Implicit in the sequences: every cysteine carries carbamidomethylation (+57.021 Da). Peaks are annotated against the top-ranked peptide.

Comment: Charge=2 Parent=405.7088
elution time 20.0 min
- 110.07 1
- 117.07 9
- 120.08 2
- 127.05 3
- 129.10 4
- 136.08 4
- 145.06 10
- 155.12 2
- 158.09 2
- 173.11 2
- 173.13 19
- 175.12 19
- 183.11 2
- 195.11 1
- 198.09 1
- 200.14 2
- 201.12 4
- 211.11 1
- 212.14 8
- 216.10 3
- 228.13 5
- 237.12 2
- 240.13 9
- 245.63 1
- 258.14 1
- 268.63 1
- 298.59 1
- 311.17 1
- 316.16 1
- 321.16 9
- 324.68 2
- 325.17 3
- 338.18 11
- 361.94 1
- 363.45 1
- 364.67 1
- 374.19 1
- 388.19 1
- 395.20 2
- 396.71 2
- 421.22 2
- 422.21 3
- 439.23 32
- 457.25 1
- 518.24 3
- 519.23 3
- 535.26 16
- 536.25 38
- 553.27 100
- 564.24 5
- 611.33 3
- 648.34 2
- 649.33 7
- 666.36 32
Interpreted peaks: 175.12 is y1 | 338.18 is y2 | 439.23 is y3 | 553.27 is y4 | 666.36 is y5 | 145.06 is b2 | 258.14 is b3 | 158.09 is y1-NH3 | 321.16 is y2-NH3 | 421.22 is y3-H2O | 422.21 is y3-NH3 | 535.26 is y4-H2O | 536.25 is y4-NH3 | 268.63 is y4-NH3++ | 649.33 is y5-NH3 | 324.68 is y5-H2O++ | 325.17 is y5-NH3++ | 127.05 is b2-H2O | 240.13 is b3-H2O | 117.07 is a2 | 396.71 is parent-H2O++ | 173.13 is int(SL-CO) | 183.11 is int(SL-H2O) | 198.09 is int(NT-H2O) | 200.14 is int(LN-CO) | 201.12 is int(SL) | 216.10 is int(NT) | 228.13 is int(LN) | 136.08 is imm(Y)
Sequence: GSLNTYR - firm
Mods: none; Calculated monoisotopic mass: 809.4032 Da; Mass error: -0.1 ppm; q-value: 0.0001; From protein: Transcription initiation factor IIA subunit 2 (GTF2A2, P52657); Species: Homo sapiens; Observed mass: 809.403 Da; Residues whose order the peaks leave open: G1-S2

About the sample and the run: The sample was sourced from Homo sapiens. Sample details: strain: HAP1; material: cells; genotype: ADO knockout, transfected with JUNB-FLAG plasmid; health: chronic myelogenous leukemia derived cell line; treatment: non-targeting control siRNA; dose: 25 nM siRNA; medium: IMDM; extract: JUNB-FLAG immunoprecipitation (Flag-Trap), Arg-C digest. The spectra come from Orbitrap Eclipse, and fragmentation was by HCD.